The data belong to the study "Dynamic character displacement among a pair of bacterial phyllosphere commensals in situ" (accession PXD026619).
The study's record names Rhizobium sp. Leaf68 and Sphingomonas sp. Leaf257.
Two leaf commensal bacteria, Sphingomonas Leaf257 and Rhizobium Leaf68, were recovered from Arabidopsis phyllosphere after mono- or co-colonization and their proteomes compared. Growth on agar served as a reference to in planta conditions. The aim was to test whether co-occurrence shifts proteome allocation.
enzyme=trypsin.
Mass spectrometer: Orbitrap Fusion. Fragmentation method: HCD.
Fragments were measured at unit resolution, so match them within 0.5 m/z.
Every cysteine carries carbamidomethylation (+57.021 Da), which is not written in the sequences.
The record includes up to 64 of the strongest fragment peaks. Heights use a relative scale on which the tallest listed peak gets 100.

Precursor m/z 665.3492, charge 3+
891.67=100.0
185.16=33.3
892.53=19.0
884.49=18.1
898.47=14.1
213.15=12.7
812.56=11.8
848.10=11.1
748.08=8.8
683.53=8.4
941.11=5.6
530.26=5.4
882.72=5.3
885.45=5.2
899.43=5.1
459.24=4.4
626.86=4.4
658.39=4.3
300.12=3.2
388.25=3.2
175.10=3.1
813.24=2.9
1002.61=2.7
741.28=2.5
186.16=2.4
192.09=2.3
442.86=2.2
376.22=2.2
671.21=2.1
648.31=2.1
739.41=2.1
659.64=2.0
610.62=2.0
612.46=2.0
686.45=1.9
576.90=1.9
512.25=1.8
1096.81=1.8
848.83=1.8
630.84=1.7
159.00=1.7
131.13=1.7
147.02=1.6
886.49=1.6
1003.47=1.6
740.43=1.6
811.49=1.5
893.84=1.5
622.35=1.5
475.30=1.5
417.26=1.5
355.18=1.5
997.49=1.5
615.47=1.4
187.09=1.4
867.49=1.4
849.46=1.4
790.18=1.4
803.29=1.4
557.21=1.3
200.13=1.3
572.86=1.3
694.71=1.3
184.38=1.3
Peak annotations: 175.10 y1 +R, 388.25 y4 +AAA, 459.24 y5 +A, 530.26 y6 +A, 658.39 y7 +Q, 884.49 y9 +PE, 442.86 y9^2+, 626.86 y12^2+ +RPD, 683.53 y13^2+ +L, 748.08 y14^2+ +E, 812.56 y15^2+ +E, 848.10 y16^2+ +A, 891.67 y17^2+ +S, 941.11 y18^2+ +V, 213.15 b2 +LV, 898.47 b8, 185.16 a2, 885.45 y9 isotope, 899.43 b8 isotope
Sequence: LVSAEELRPDPEQAAAAAR, high
Modifications: none | Elemental formula: C84H140N26O30 | Calculated monoisotopic mass: 1993.0229 Da | Mass error: +1.5 ppm | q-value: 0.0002 | Measured neutral mass: 1993.026 Da